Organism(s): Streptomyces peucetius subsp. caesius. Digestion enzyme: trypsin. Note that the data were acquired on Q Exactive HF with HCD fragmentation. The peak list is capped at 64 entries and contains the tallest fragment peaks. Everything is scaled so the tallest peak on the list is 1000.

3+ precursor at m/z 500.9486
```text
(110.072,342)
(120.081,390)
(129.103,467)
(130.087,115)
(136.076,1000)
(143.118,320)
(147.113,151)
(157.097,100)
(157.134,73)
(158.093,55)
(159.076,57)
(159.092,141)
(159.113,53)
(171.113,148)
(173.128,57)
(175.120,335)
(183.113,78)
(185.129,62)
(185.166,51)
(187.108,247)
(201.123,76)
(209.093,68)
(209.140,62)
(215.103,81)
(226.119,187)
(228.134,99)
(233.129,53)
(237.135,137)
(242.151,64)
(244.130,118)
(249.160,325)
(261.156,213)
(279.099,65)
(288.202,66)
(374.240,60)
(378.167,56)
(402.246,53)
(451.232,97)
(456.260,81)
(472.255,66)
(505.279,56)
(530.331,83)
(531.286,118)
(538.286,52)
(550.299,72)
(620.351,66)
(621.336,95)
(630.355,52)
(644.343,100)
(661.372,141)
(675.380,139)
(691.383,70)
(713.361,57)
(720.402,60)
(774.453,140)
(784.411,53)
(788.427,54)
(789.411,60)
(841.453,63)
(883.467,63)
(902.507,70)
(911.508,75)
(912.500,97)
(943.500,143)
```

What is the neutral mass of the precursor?
With 1.00728 as the proton mass, (m/z − 1.00728) × 3 = 1499.824 Da.

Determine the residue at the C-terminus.
K (lysine).

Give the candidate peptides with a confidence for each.
LYDVVHVAVMINK [high, 99%]

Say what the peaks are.
y(1): 147.113
y(2): 261.156
y(3): 374.240
y(4): 505.279
y(6): 675.380
y(7): 774.453
y(8): 911.508
y(8) 2+: 456.260
y(1)-H2O: 129.103
y(1)-NH3: 130.087
y(2)-NH3: 244.130
a(2): 249.160
YDV internal: 378.167
DVVH internal: 451.232
H immonium: 110.072
Y immonium: 136.076

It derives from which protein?
Phosphopantetheine adenylyltransferase (coaD, A0ABY6II55), residues 27 to 39.

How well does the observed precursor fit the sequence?
Theoretical m/z = 500.9463, thus error = +4.6 ppm.

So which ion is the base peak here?
Assignment for m/z 136.076: Y immonium, i.e. the immonium ion of tyrosine.